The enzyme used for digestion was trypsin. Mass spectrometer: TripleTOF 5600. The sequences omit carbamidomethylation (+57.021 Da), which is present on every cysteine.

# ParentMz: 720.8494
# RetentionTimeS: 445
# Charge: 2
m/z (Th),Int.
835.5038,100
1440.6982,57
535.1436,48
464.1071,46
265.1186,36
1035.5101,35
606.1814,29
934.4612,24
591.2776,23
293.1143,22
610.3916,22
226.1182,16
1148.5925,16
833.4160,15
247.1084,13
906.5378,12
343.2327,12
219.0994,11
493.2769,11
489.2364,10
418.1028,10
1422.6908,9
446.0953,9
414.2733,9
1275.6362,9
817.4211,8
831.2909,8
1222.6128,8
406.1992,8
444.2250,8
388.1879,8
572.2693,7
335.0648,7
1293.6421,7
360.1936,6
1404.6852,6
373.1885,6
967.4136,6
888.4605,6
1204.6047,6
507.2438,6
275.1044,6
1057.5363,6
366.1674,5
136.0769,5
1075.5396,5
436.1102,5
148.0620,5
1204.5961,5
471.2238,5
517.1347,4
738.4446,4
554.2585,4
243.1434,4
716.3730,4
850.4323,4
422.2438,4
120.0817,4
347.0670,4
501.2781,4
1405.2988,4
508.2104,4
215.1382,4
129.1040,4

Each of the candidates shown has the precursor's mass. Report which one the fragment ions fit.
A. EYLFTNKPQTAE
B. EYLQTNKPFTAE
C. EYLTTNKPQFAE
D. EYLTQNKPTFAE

C, peptide EYLTTNKPQFAE. b and y ions that find a matching peak: 8 for A, 8 for B, 16 for C and 12 for D.

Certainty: high, 90%
Peak labels: 148.0620: y(1) | 219.0994: y(2) | 366.1674: y(3) | 591.2776: y(5) | 360.1936: y(6)^2 | 833.4160: y(7) | 934.4612: y(8) | 1035.5101: y(9) | 1148.5925: y(10) | 293.1143: b(2) | 406.1992: b(3) | 507.2438: b(4) | 850.4323: b(7) | 1075.5396: b(9) | 1222.6128: b(10) | 1293.6421: b(11) | 275.1044: b(2)-H2O | 388.1879: b(3)-H2O | 489.2364: b(4)-H2O | 1057.5363: b(9)-H2O | 1204.5961: b(10)-H2O | 1275.6362: b(11)-H2O | 265.1186: a(2) | 1440.6982: prec | 373.1885: int PQF | 444.2250: int PQFA | 120.0817: imm F | 136.0769: imm Y